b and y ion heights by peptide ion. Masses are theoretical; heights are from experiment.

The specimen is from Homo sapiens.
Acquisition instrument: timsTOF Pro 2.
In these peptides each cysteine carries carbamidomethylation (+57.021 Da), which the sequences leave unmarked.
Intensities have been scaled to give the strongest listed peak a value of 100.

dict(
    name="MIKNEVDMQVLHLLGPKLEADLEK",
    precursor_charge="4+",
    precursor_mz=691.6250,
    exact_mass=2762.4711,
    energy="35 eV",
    msms=[(389.239, 63, "y3"), (409.219, 62, "y7 2+"), (481.228, 100, "b8 2+"), (487.270, 27, "b4"), (521.793, 55, "y9 2+"), (545.257, 34, "b9 2+"), (550.303, 43, "y10 2+"), (575.304, 50, "y5"), (606.845, 42, "y11 2+"), (616.312, 35, "b5"), (663.387, 61, "y12 2+"), (704.346, 31, "y6"), (715.381, 48, "b6"), (719.863, 48, "b12 2+"), (731.917, 51, "y13 2+"), (776.405, 43, "b13 2+"), (788.459, 55, "y14 2+"), (817.430, 32, "y7"), (830.408, 54, "b7"), (837.993, 64, "y15 2+"), (902.022, 37, "y16 2+"), (945.525, 37, "y8"), (961.448, 41, "b8"), (967.543, 39, "y17 2+"), (1025.056, 83, "y18 2+"), (1042.578, 27, "y9"), (1074.590, 31, "y19 2+"), (1089.507, 25, "b9"), (1188.575, 32, "b10"), (1212.683, 11, "y11"), (1316.723, 7, "y23 2+")]
)

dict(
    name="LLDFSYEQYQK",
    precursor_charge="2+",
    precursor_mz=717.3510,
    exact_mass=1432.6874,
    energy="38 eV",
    msms=[(342.202, 52, "b3"), (438.235, 34, "y3"), (566.293, 49, "y4"), (576.303, 41, "b5"), (695.336, 57, "y5"), (858.399, 100, "y6"), (868.409, 18, "b7"), (945.431, 37, "y7"), (1092.500, 59, "y8"), (1207.527, 60, "y9"), (1320.611, 32, "y10")]
)

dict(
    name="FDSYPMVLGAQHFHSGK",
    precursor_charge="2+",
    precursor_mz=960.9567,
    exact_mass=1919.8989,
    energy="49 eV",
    msms=[(263.103, 70, "b2"), (350.135, 38, "b3"), (428.225, 85, "y4"), (513.198, 68, "b4"), (575.294, 64, "y5"), (610.251, 100, "b5"), (712.353, 35, "y6"), (741.291, 95, "b6"), (840.360, 41, "b7"), (840.411, 93, "y7"), (911.448, 22, "y8"), (953.444, 36, "b8"), (968.470, 62, "y9"), (1081.502, 89, "b10"), (1081.554, 93, "y10"), (1180.622, 91, "y11"), (1346.620, 88, "b12"), (1408.715, 31, "y13"), (1571.779, 67, "y14")]
)

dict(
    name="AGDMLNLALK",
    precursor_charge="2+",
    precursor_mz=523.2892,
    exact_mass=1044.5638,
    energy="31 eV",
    msms=[(244.093, 93, "b3"), (331.234, 88, "y3"), (375.133, 100, "b4"), (444.318, 74, "y4"), (488.217, 99, "b5"), (558.361, 89, "y5"), (602.260, 45, "b6"), (671.445, 12, "y6"), (715.344, 88, "b7"), (802.486, 95, "y7"), (899.466, 65, "b9"), (917.512, 88, "y8"), (974.534, 54, "y9")]
)

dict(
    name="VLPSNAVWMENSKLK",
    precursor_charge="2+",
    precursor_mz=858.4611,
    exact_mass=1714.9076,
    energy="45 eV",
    msms=[(397.245, 100, "b4"), (582.325, 93, "b6"), (589.367, 81, "y5"), (681.393, 74, "b7"), (718.409, 45, "y6"), (849.450, 77, "y7"), (867.472, 80, "b8"), (1035.529, 63, "y8"), (1134.598, 9, "y9"), (1205.635, 22, "y10"), (1319.678, 9, "y11"), (1406.710, 48, "y12"), (1503.762, 30, "y13")]
)

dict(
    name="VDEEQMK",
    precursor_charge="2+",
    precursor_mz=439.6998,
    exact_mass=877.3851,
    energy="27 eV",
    msms=[(278.153, 31, "y2"), (406.212, 27, "y3"), (535.254, 34, "y4"), (601.246, 43, "b5"), (664.297, 34, "y5"), (779.324, 100, "y6")]
)

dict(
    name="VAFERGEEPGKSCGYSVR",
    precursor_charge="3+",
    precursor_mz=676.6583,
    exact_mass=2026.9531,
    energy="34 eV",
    msms=[(361.219, 40, "y3"), (414.687, 44, "y7 2+"), (459.719, 51, "b8 2+"), (478.735, 42, "y8 2+"), (507.245, 58, "y9 2+"), (508.246, 38, "b9 2+"), (555.772, 75, "y10 2+"), (581.304, 17, "y5"), (600.804, 61, "b11 2+"), (603.325, 46, "b5"), (620.293, 55, "y11 2+"), (644.320, 60, "b12 2+"), (741.335, 63, "y6"), (752.846, 38, "b14 2+"), (789.389, 58, "b7"), (828.367, 100, "y7"), (855.897, 55, "y15 2+"), (918.432, 65, "b8"), (929.431, 84, "y16 2+"), (956.462, 39, "y8"), (964.950, 56, "y17 2+"), (1013.483, 44, "y9"), (1072.506, 27, "b10"), (1110.536, 17, "y10"), (1200.601, 21, "b11")]
)

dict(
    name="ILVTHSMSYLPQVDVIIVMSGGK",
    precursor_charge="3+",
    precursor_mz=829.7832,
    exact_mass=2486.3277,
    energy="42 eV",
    msms=[(348.188, 47, "y4"), (427.292, 70, "b4"), (479.228, 79, "y5"), (516.763, 41, "b9 2+"), (559.318, 47, "y11 2+"), (564.350, 24, "b5"), (573.305, 55, "b10 2+"), (578.297, 66, "y6"), (621.831, 60, "b11 2+"), (671.874, 68, "y13 2+"), (685.860, 52, "b12 2+"), (691.381, 65, "y7"), (728.416, 61, "y14 2+"), (735.395, 54, "b13 2+"), (782.423, 34, "b7"), (804.465, 50, "y8"), (842.442, 100, "b15 2+"), (869.455, 52, "b8"), (903.533, 22, "y9"), (1018.560, 62, "y10"), (1032.518, 36, "b9"), (1117.629, 7, "y11"), (1145.602, 64, "b10"), (1245.687, 33, "y12"), (1342.740, 36, "y13"), (1370.714, 35, "b12"), (1584.809, 28, "b14")]
)

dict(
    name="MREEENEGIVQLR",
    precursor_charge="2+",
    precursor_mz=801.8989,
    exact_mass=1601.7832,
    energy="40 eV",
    msms=[(288.203, 46, "y2"), (416.262, 69, "y3"), (515.330, 42, "y4"), (546.234, 40, "b4"), (675.277, 57, "b5"), (685.436, 73, "y6"), (918.362, 20, "b7"), (928.521, 70, "y8"), (1057.564, 27, "y9"), (1088.468, 71, "b9"), (1315.649, 58, "y11"), (1428.679, 100, "b12")]
)

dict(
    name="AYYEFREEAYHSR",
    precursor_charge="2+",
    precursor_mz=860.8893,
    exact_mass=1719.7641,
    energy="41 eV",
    msms=[(633.310, 100, "y5"), (762.353, 36, "y6"), (830.383, 75, "b6"), (891.396, 51, "y7"), (1088.468, 45, "b8"), (1546.660, 51, "b12")]
)

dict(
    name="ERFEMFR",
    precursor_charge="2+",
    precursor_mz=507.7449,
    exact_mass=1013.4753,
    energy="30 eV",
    msms=[(286.151, 57, "b2"), (322.187, 27, "y2"), (433.219, 57, "b3"), (453.228, 37, "y3"), (562.262, 34, "b4"), (582.270, 27, "y4"), (693.302, 27, "b5"), (729.339, 100, "y5"), (840.371, 48, "b6"), (885.440, 16, "y6")]
)